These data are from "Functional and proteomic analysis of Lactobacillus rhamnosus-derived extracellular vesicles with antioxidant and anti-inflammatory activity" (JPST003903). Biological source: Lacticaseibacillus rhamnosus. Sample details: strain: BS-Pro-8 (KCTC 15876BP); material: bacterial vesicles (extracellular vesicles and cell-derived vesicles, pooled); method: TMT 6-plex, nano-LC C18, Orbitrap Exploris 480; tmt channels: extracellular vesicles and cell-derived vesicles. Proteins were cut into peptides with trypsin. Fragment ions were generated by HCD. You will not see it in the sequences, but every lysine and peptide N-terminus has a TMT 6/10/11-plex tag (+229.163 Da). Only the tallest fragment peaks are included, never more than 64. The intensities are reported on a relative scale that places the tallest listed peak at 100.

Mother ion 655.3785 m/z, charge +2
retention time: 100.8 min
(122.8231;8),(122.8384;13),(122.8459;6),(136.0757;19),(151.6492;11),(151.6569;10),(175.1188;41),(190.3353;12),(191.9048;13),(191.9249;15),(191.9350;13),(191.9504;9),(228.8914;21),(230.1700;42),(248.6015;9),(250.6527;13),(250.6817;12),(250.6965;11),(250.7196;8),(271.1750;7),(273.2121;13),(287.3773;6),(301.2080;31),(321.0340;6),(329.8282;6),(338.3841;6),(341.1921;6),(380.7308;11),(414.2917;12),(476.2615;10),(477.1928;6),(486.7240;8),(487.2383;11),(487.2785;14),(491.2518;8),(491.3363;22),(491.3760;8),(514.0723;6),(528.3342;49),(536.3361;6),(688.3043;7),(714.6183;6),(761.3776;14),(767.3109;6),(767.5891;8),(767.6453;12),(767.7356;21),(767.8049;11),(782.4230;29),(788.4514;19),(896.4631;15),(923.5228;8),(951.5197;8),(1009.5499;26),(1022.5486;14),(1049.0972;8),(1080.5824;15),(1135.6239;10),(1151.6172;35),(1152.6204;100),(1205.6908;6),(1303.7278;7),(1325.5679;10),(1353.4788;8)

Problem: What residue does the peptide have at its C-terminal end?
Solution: R, arginine.

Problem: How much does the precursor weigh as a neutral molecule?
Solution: That works out to 1308.742 Da: (m/z − 1.00728) × 2.

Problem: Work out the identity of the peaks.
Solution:
- 175.1188: y1 +R
- 782.4230: y6
- 896.4631: y7 +N
- 1009.5499: y8 +L
- 301.2080: b1 +A
- 414.2917: b2 +L
- 528.3342: b3 +N
- 788.4514: b5 +PY
- 951.5197: b6 +Y
- 1022.5486: b7 +A
- 1135.6239: b8 +L
- 271.1750: y2-NH3
- 273.2121: a1
- 923.5228: a6
- 136.0757: Y immonium
- 230.1700: whole tag

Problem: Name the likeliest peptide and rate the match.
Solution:
#1 ALNPYYALR | 99%

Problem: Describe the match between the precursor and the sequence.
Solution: Against the calculated m/z of 655.3769, the error is +2.4 ppm.